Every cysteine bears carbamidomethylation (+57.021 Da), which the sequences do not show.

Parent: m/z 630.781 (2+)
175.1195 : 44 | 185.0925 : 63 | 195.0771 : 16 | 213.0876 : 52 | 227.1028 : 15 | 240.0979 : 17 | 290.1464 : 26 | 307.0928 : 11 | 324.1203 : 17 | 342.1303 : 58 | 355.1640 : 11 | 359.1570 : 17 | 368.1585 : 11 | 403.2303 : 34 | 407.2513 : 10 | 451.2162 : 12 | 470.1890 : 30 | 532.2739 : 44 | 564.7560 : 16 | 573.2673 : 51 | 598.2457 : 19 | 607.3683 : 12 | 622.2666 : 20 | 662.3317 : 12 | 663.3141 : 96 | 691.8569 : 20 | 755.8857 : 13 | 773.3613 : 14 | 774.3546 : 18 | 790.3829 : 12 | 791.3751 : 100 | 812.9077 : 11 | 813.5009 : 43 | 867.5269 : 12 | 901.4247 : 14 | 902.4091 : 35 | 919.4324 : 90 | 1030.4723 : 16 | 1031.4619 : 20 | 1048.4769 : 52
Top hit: DPEQQMELN(+0.98)R, high, 99%
Matched intensity: 80% | Protein match: Low-density lipoprotein receptor class A domain-containing protein 4 (LDLRAD4, O15165) | Taxon: Homo sapiens | Observed mass: 1259.547 Da | Order not fixed by the main ion series: none
Ions assigned:
* 791.38 = y6
* 663.31 = y5
* 919.43 = y7
* 185.09 = a2
* 342.13 = b3
* 1048.48 = y8
* 213.09 = b2
* 573.27 = y9++
* 532.27 = y4
* 175.12 = y1
* 902.41 = y7-NH3
* 403.23 = y3
* 470.19 = b4
* 290.15 = y2
* 622.27 = precursor-NH3++
* 598.25 = b5
* 324.12 = b3-H2O
* 195.08 = b2-H2O
* 1030.47 = y8-H2O
* 564.76 = y9-NH3++
* 227.10 = internal PE
* 901.42 = y7-H2O
* 773.36 = y6-H2O
* 451.22 = y7-H2O++
* 355.16 = internal PEQ

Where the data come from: The sample analysed here came from Homo sapiens. The peptides result from digestion with trypsin. Fragmentation = HCD.